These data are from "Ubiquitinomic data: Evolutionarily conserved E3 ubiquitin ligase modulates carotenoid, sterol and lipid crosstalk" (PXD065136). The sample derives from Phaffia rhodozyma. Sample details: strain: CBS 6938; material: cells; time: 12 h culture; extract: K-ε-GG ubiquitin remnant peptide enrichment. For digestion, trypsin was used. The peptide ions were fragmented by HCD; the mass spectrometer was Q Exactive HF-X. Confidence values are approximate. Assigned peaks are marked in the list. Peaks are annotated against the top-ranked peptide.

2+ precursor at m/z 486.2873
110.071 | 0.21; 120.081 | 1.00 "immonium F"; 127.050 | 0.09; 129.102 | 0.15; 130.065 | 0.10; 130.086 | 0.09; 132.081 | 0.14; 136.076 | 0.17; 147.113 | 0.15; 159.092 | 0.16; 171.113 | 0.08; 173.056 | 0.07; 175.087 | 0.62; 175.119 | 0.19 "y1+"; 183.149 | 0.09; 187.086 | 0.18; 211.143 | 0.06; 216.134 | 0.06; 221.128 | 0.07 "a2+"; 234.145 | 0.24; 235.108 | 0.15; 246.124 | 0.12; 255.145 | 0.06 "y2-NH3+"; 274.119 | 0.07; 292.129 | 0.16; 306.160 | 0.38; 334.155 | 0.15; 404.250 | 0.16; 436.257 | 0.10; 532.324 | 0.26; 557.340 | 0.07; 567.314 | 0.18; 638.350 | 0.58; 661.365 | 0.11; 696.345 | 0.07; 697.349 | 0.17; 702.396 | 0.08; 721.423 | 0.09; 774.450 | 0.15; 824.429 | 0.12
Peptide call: FTLLQPPR (60%)
Precursor neutral mass: 970.560 Da
Probably co-isolated: FWAYGLSK, 2+, precursor 486.25. Ions: 147.113 = y1+, 234.145 = y2+, 334.155 = b2+, 404.250 = y4+, 567.314 = y5+, 638.350 = y6+, 824.429 = y7+